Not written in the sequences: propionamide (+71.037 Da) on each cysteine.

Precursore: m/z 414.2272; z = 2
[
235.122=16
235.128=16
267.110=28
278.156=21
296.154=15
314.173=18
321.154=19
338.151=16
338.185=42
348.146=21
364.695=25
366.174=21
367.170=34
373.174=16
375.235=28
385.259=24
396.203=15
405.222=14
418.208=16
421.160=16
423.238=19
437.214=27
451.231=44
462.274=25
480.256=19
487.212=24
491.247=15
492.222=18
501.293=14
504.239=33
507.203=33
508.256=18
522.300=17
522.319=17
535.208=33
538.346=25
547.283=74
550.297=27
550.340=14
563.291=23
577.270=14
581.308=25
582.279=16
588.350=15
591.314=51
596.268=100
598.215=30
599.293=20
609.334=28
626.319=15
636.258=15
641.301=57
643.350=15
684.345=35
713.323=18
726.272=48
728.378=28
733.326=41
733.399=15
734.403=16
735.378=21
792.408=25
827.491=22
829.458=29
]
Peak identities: 278.16 y2 +MK | 462.27 y4 +AL | 591.31 y5 +E | 728.38 y6 +H | 364.70 y6 2+ | 366.17 b3 +VHE | 437.21 b4 +A | 550.30 b5 +L | 338.19 a3 | 522.30 a5 | 405.22 prec-H2O 2+
Best hit: VHEALMK [90%]
Error: +3.3 ppm
Share of listed intensity explained: 18%
Bonds covered: 5 of 6
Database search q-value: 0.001
Protein match: Sodium-driven chloride bicarbonate exchanger (SLC4A10, Q6U841)
Protein positions: 213-219
Measured neutral mass: 826.440 Da

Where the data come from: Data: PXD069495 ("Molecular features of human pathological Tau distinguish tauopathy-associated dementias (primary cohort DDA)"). Source organism: Homo sapiens. Cortex homogenised, sarkosyl-insoluble fraction isolated by ultracentrifugation, FASP trypsin digestion with acrylamide alkylation, C18 desalting; nanoElute C18 90 min gradient on timsTOF Pro in DDA-PASEF mode. The sample: material: cerebral cortex; clinical group: chronic traumatic encephalopathy; extract: sarkosyl-insoluble fraction. The protease here was trypsin. Tandem mass spectra were obtained on timsTOF Pro.